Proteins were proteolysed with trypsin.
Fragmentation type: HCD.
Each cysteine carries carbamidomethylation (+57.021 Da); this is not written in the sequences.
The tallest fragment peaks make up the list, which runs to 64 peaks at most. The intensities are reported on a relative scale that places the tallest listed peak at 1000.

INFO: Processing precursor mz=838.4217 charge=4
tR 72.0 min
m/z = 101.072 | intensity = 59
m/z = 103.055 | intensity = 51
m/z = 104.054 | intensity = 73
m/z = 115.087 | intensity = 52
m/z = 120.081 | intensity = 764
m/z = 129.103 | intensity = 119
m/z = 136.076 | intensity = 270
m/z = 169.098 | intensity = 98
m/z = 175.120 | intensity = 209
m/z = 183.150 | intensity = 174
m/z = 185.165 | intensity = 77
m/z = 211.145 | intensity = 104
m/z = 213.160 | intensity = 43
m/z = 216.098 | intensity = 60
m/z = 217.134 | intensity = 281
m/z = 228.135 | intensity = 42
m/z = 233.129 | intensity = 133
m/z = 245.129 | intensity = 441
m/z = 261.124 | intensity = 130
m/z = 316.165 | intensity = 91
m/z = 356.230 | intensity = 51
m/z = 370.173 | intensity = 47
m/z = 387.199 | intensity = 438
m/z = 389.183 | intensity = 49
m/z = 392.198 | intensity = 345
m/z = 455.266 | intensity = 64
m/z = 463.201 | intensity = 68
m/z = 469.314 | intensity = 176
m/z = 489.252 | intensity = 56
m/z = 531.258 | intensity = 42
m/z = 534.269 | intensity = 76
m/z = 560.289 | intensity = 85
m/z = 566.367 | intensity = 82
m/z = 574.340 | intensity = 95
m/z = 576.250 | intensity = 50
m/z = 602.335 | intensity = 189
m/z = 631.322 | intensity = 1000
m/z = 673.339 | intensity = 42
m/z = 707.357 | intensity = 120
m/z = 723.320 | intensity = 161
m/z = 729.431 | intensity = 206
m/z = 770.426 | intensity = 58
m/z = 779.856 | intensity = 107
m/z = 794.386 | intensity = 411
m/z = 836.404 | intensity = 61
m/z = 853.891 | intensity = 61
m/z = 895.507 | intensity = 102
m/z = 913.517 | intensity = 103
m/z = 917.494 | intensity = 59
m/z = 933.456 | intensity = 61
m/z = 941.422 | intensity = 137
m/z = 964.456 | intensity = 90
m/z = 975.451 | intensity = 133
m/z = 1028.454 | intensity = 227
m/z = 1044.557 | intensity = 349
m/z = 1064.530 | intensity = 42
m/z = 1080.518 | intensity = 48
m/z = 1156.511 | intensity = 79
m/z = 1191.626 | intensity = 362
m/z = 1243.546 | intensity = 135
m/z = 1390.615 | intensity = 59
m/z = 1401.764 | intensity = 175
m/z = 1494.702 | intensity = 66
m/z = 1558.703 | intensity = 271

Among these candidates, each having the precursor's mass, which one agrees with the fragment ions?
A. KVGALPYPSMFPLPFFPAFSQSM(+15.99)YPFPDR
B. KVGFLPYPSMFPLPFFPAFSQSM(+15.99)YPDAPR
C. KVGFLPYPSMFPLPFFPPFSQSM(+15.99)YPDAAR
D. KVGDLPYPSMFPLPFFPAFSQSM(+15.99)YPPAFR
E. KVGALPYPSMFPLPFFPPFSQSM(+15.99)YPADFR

KVGALPYPSMFPLPFFPAFSQSM(+15.99)YPFPDR, option A. In terms of matched b and y ions, the counts are 23 for A, 1 for B, 1 for C, 1 for D and 13 for E.

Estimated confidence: high
Labelled peaks:
101.072 → immonium Q
104.054 → immonium M
120.081 → immonium F
136.076 → immonium Y
169.098 → int PA
175.120 → y1
211.145 → b2-NH3
216.098 → int SQ
217.134 → int FP-CO
228.135 → int VGA
233.129 → int PY-CO
245.129 → int FP
261.124 → int PY
316.165 → y5^2
356.230 → b4
370.173 → y3-NH3
387.199 → y3
389.183 → y6-NH3^2
392.198 → int PFF
455.266 → int FPLP
463.201 → int PSMF
469.314 → b5
489.252 → int MFPL
531.258 → int PAFSQ
534.269 → y4
560.289 → int PFFPA
566.367 → b6
576.250 → int PYPSM
602.335 → int PLPFF
631.322 → y5
673.339 → int PSMFPL
707.357 → int PFFPAF
723.320 → int PYPSMF
729.431 → b7
779.856 → y13^2
794.386 → y6
895.507 → b9-H2O
913.517 → b9
941.422 → y7
964.456 → y8-CH4SO
975.451 → y16^2
1028.454 → y8
1044.557 → b10
1080.518 → y18^2
1156.511 → y9
1191.626 → b11
1243.546 → y10
1390.615 → y11
1401.764 → b13
1494.702 → y13-CH4SO
1558.703 → y13